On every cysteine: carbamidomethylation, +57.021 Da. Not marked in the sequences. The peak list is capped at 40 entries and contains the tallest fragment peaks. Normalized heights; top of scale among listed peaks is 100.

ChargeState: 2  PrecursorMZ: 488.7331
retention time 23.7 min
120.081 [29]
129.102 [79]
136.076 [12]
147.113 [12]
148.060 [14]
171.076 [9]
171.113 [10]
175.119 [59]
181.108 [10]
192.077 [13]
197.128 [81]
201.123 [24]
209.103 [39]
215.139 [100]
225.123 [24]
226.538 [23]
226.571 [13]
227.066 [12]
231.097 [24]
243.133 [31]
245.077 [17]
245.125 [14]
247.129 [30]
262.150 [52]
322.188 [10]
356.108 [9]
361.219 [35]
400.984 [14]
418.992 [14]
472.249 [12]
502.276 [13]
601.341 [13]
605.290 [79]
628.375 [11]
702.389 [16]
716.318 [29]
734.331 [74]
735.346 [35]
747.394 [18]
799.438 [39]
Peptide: ELEDEVSR
Confidence in the match: confident
Other possibilities: none
Calculated mass: 975.4509 Da
Precursor error: +0.8 ppm
Share of listed intensity explained: 47%
Taxon: Fervidobacterium changbaicum
Neutral mass: 975.452 Da
Order not fixed by the main ion series: E1-L2, D4-E5
Peaks accounted for:
mz,ion
175.119,y(1)
262.150,y(2)
361.219,y(3)
605.290,y(5)
734.331,y(6)
243.133,b(2)
245.125,y(2)-NH3
472.249,y(4)-H2O
716.318,y(6)-H2O
225.123,b(2)-H2O
215.139,a(2)
227.066,int(ED-H2O)
245.077,int(ED)

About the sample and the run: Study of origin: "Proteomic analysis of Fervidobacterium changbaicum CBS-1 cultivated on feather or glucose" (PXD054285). The biological material was derived from Fervidobacterium changbaicum. The sample: strain: CBS-1; genome: CP026721. The sample was digested using trypsin. Which instrument? Orbitrap Exploris 480.